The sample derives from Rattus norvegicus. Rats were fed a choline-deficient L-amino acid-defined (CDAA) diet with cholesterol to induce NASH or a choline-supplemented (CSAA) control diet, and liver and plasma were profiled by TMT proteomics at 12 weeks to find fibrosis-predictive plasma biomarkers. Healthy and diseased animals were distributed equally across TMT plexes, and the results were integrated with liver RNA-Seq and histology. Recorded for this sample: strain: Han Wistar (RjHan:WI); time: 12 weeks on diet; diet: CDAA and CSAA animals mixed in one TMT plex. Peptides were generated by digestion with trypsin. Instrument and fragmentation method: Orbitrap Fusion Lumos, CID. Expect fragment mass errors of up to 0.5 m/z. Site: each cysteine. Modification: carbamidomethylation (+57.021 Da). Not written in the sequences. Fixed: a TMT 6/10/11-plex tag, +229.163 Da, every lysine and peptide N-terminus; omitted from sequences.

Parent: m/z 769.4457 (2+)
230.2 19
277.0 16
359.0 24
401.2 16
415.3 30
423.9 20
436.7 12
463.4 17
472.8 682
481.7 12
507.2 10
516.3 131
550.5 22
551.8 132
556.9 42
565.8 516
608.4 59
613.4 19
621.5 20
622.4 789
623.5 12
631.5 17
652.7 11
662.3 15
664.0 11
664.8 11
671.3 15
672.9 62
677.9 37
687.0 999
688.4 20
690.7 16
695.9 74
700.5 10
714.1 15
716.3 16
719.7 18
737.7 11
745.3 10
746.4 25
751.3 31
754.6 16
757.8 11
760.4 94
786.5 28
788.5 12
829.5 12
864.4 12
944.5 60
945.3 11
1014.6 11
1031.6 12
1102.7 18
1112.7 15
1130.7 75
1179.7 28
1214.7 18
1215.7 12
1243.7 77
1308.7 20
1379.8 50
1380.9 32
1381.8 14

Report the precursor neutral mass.
It comes to 1536.877 Da, via (m/z − 1.00728) × 2.

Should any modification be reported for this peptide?
No modifications to list.

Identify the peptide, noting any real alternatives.
EKLDSVIEF - almost certain, 99%

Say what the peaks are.
b4 2+ 472.8; b5 2+ 516.3; b6 2+ 565.8; b7 2+ 622.4; b8 2+ 687.0; a2 688.4; p-H2O 2+ 760.4; b4 944.5; b6 1130.7; y8 1179.7; b7 1243.7

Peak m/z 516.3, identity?
That peak, m/z 516.3, is b5 2+: the first 5 residues (EKLDS), charge 2+.